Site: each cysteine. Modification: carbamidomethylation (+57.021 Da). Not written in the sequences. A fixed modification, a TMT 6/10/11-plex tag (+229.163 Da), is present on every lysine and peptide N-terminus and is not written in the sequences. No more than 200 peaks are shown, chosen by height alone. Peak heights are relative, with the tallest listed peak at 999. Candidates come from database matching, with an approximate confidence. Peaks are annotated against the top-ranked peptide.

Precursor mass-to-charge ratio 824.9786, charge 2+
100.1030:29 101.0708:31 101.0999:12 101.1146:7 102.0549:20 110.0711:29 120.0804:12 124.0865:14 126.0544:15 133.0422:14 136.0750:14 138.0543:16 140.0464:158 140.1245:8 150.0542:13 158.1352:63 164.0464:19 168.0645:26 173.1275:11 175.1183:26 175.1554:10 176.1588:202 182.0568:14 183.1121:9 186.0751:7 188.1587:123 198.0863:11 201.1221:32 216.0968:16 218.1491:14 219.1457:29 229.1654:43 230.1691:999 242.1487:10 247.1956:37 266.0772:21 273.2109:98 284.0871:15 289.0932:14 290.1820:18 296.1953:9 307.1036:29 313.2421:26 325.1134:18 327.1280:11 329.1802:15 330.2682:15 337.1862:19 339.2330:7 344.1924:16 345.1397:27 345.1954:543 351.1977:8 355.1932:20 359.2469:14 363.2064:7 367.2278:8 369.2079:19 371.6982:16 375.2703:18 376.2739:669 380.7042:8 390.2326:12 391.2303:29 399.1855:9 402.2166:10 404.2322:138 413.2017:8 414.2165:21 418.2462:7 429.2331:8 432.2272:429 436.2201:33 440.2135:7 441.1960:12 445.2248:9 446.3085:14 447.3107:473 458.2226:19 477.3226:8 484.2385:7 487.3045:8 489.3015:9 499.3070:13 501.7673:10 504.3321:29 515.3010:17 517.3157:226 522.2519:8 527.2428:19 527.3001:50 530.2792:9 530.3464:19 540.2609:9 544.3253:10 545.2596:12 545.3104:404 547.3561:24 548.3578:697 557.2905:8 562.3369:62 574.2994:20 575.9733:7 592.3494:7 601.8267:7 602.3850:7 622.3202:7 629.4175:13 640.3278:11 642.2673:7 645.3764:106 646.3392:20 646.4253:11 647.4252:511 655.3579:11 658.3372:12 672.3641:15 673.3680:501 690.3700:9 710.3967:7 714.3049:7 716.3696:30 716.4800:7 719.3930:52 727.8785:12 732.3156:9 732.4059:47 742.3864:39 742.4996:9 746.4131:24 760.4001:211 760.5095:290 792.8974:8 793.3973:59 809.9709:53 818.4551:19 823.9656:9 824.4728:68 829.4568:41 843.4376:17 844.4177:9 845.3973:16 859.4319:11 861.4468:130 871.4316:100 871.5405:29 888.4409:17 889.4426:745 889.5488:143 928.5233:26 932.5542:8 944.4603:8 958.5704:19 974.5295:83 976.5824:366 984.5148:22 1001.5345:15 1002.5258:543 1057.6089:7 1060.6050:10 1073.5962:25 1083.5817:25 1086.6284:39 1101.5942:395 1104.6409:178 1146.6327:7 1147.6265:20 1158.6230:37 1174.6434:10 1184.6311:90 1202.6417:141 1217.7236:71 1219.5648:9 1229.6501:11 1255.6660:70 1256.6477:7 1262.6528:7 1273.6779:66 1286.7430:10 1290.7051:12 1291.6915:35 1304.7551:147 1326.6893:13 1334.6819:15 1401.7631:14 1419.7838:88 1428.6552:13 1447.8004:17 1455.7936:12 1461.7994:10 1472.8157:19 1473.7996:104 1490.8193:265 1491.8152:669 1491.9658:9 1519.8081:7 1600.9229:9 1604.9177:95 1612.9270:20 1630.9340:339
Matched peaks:
- y1, 376.2739
- y2, 447.3107
- y3, 548.3578
- y4, 647.4252
- y5, 760.5095
- y6, 889.5488
- y7, 976.5824
- y8, 1104.6409
- y9, 1217.7236
- y10, 1304.7551
- b1, 345.1954
- b2, 432.2272
- b3, 545.3104
- b4, 673.3680
- b5, 760.4001
- b6, 889.4426
- b7, 1002.5258
- b8, 1101.5942
- b9, 1202.6417
- b10, 1273.6779
- y1-NH3, 359.2469
- y3-H2O, 530.3464
- y4-H2O, 629.4175
- y5-H2O, 742.4996
- y6-H2O, 871.5405
- y7-H2O, 958.5704
- y8-H2O, 1086.6284
- y10-H2O, 1286.7430
- b2-H2O, 414.2165
- b3-H2O, 527.3001
- b4-H2O, 655.3579
- b5-H2O, 742.3864
- b6-H2O, 871.4316
- b7-H2O, 984.5148
- b8-H2O, 1083.5817
- b9-H2O, 1184.6311
- b10-H2O, 1255.6660
- b10-NH3, 1256.6477
- a2, 404.2322
- a3, 517.3157
- a4, 645.3764
- a5, 732.4059
- a6, 861.4468
- a7, 974.5295
- a8, 1073.5962
- a9, 1174.6434
- int(SL-CO), 173.1275
- int(SL-H2O), 183.1121
- int(QS-H2O), 198.0863
- int(SL), 201.1221
- int(QS), 216.0968
- int(LQ), 242.1487
- int(QSE-H2O), 327.1280
- int(SLQ), 329.1802
- int(QSE), 345.1397
- int(SEIV), 429.2331
- int(LQSE), 458.2226
- Imm-Q, 101.0708
- Imm-E, 102.0549
- cleaved tag, 230.1691
Peptide call: DSLQSEIVTAK (confident)
Mods: only the fixed ones; Molecular formula: C66[13C]8H127N15[15N]2O24; Theoretical neutral mass: 1647.9449 Da; Bond coverage: 10 of 10; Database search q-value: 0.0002; Protein's organism: Nematostella vectensis; Observed mass: 1647.943 Da

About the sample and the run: The sample was prepared from Nematostella vectensis. Conditions of this sample: material: decellularized mesoglea (extracellular matrix). The protein sample was treated with trypsin for digestion. Source instrument: Q Exactive.